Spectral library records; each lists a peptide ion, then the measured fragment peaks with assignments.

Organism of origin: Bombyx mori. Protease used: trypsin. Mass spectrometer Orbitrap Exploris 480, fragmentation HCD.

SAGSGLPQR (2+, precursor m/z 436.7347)
<pre>
92.0174  9
101.0715  17 "immonium Q"
102.0557  17
110.0722  30
112.0872  12 "immonium R-NH3"
116.0716  11
120.0815  19
129.0663  10
129.1031  79
130.0871  31
131.0823  80 "a2+"
136.0766  95
146.0639  11
147.1139  59
158.0931  18 "y1-NH3+"
159.0777  43 "b2+"
159.1134  10
175.1203  100 "y1+"
197.1283  9
206.0322  31
207.1141  25
208.0274  18
216.0978  10 "b3+"
235.1090  17
262.1194  12
290.1136  9
322.1901  63
337.1607  9
383.2080  13 "y3-NH3+"
400.2339  47 "y3+"
408.2386  39
419.2025  10
421.8191  10
429.2169  9
476.2133  15
570.3428  22 "y5+"
639.2756  28
657.3740  19 "y6+"
710.3162  18
714.3959  74 "y7+"
</pre>
Confidence in the match: very high, 99%

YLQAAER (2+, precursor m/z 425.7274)
<pre>
100.0877  3
101.0716  12 "immonium Q"
102.0555  3 "immonium E"
110.0718  4
112.0875  5 "immonium R-NH3"
120.0816  10
129.1029  8
130.0870  6
136.0766  100 "immonium Y"
147.0452  5
147.1139  9
158.0938  4 "y1-NH3+"
171.1503  26
175.1201  26 "y1+"
188.1518  3
199.1451  6
232.1417  4
242.1522  3 "int. LQ"
247.1090  2
249.1612  44 "a2+"
259.1415  2
277.1569  5 "b2+"
278.6474  7 "y5-H2O++"
286.1140  7
287.1033  3
304.1637  4 "y2+"
310.1785  4
319.1748  2
358.1753  3 "y3-NH3+"
363.2009  6
375.2009  8 "y3+"
446.2384  27 "y4+"
478.2273  3
506.3024  3
549.2675  4
556.2876  9 "y5-H2O+"
557.2727  16 "y5-NH3+"
574.2981  57 "y5+"
632.2652  5
687.3837  16 "y6+"
</pre>
Confidence in the match: very high, 99%